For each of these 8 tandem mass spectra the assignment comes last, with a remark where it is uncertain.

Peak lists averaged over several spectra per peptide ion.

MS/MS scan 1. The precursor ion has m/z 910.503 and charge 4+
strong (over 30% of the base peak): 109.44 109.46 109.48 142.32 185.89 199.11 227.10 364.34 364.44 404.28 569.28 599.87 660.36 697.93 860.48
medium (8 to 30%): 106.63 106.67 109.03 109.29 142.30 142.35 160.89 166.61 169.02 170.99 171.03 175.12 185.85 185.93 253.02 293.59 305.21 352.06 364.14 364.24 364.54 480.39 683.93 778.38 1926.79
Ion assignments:
175.12,y1 +R
660.36,y6
860.48,y8 +SI
404.28,b1 +[iTRAQ8plex]-V
599.87,b6(2+)
697.93,b8(2+) +PV
Possible sequences: {"[iTRAQ8plex]-VFASGK[iTRAQ8plex]PVPFTAESLAPEVQN[Deamidated]SIPSSLTR": "50%", "[iTRAQ8plex]-VFASGK[iTRAQ8plex]PVPFTAESLAPEVQ[Deamidated]NSIPSSLTR": "10%", "anything else": "40%"}

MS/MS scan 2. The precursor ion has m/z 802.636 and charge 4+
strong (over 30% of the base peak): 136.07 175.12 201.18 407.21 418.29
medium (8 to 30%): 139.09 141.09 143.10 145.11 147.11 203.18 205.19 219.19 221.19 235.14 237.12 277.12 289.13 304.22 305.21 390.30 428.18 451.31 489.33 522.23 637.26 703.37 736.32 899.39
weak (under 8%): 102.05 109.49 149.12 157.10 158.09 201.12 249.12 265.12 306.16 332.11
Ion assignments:
175.12,y1 +R
306.16,y2 +M
407.21,y3 +T
522.23,y4 +D
637.26,y5 +D
736.32,y6 +V
899.39,y7 +Y
418.29,b1 +[iTRAQ8plex]-L
703.37,b10(2+)
158.09,y1-17
289.13,y2-17
390.30,a1
201.12,internal VT
237.12,internal TY-28
249.12,internal FE-28
265.12,internal TY
277.12,internal FE
332.11,internal DDT
428.18,internal PGTGD
102.05,Imm-E
136.07,Imm-Y
305.21,intact tag
Possible sequences: {"[iTRAQ8plex]-LPDSFRPSSNPGTGDFEVTYVDDTMR": "90%"}
Share of listed intensity explained: 63% | Cleavages seen: 9 of 25 | Species: Arabidopsis thaliana | Order taken from the database: P2-N10, P11-T19

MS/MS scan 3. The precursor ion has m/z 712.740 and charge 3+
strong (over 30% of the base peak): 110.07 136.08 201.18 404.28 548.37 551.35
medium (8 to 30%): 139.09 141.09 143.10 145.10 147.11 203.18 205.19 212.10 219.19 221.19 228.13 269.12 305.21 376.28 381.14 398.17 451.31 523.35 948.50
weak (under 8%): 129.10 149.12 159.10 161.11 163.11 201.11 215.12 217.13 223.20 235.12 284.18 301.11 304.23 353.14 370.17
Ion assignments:
451.31,y1 +K[iTRAQ8plex]
548.37,y2 +P
404.28,b1 +[iTRAQ8plex]-V
551.35,b2 +F
948.50,b6
376.28,a1
523.35,a2
212.10,internal PN
228.13,internal VQ
235.12,internal HP
269.12,internal PNG
301.11,internal NGE
398.17,internal PNGE
110.07,Imm-H
136.08,Imm-Y
305.21,intact tag
Possible sequences: {"[iTRAQ8plex]-VFPNGEVQYLHPK[iTRAQ8plex]": "90%"}
Share of listed intensity explained: 63% | Cleavages seen: 5 of 12 | Order taken from the database: P3-E6, V7-H11

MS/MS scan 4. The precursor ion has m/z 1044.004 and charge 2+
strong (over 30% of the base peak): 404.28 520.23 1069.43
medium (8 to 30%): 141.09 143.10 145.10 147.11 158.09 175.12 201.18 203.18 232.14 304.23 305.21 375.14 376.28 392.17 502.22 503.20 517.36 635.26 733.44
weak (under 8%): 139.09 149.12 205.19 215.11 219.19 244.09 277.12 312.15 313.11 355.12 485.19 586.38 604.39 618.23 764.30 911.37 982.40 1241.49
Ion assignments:
175.12,y1 +R
232.14,y2 +G
392.17,y3 +C[Carbamidomethyl]
520.23,y4 +Q
635.26,y5 +D
764.30,y6 +E
911.37,y7 +F
982.40,y8 +A
1069.43,y9 +S
1241.49,y11 +GD
404.28,b1 +[iTRAQ8plex]-V
517.36,b2 +I
604.39,b3 +S
733.44,b4 +E
158.09,y1-17
215.11,y2-17
375.14,y3-17
502.22,y4-18
503.20,y4-17
618.23,y5-17
586.38,b3-18
376.28,a1
244.09,internal DQ
277.12,internal FE
305.21,intact tag
Possible sequences: {"[iTRAQ8plex]-VISELGDSAFEDQC[Carbamidomethyl]GR": "99%"}
Share of listed intensity explained: 78% | Cleavages seen: 14 of 15 | Species: Arabidopsis thaliana | Order taken from the database: G6-D7

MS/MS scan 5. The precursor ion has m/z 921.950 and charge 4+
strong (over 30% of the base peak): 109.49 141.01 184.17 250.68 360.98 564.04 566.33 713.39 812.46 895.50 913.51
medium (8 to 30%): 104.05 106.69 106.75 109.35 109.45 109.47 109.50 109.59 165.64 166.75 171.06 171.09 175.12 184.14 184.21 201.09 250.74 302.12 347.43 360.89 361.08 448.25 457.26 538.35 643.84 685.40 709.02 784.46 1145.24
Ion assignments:
175.12,y1 +R
566.33,b3 +[iTRAQ8plex]-GFG
713.39,b4 +F
812.46,b5 +V
913.51,b6 +T
895.50,b6-18
685.40,a4
784.46,a5
104.05,Imm-M
Possible sequences: {"[iTRAQ8plex]-GFGFVTMSTAAEVEAAAQQFNGYEFEGRPLR": "60%", "anything else": "40%"}

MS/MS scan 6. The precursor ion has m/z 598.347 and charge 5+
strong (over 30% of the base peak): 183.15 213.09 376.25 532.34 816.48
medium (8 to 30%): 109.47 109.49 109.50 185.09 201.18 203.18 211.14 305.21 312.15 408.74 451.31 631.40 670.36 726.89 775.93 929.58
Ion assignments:
451.31,y1 +K[iTRAQ8plex]
670.36,y8(2+)
726.89,y9(2+) +L
376.25,b1 +[iTRAQ8plex]-A
532.34,b3 +VG
631.40,b4 +V
816.48,b6 +QG
929.58,b7 +L
183.15,internal PL-28
185.09,internal PD-28
211.14,internal PL
213.09,internal PD
312.15,internal VPD
305.21,intact tag
Possible sequences: {"[iTRAQ8plex]-AVGVQGLVVPDVPLEETEMLRK[iTRAQ8plex]": "90%"}
Share of listed intensity explained: 77% | Cleavages seen: 8 of 21 | Species: Arabidopsis thaliana | Order taken from the database: V2-G3, Q5-G6, V8-P13, E15-R21

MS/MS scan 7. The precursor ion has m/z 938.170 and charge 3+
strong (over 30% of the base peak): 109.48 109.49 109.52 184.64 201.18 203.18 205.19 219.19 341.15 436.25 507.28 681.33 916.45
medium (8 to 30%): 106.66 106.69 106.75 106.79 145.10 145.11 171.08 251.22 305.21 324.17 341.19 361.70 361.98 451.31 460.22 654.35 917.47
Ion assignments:
451.31,y1 +K[iTRAQ8plex]
436.25,b1 +[iTRAQ8plex]-M
507.28,b2 +A
654.35,b3 +F
916.45,b5 +FD
305.21,intact tag
917.47,b5 isotope
Possible sequences: {"[iTRAQ8plex]-MAFFDPSRPQDFLFISGTK[iTRAQ8plex]": "90%"}
Share of listed intensity explained: 23% | Cleavages seen: 5 of 18 | Species: Arabidopsis thaliana | Order taken from the database: F4-D5, P6-T18

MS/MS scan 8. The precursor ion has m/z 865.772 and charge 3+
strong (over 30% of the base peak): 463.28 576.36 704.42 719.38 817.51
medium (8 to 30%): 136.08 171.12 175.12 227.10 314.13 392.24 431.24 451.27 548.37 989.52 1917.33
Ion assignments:
175.12,y1 +R
451.27,y3 +LY
392.24,b1 +[iTRAQ8plex]-S
463.28,b2 +A
576.36,b3 +I
704.42,b4 +Q
817.51,b5 +L
719.38,y6-64
548.37,a3
227.10,internal PE
314.13,internal PES
136.08,Imm-Y
Possible sequences: {"[iTRAQ8plex]-SAIQLPESPAEDGNVGQM[Oxidation]LYR": "90%"}
Share of listed intensity explained: 86% | Cleavages seen: 7 of 20 | Order taken from the database: P6-M18, L19-Y20

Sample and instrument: The biological material was derived from Arabidopsis thaliana. The fragmentation method was HCD.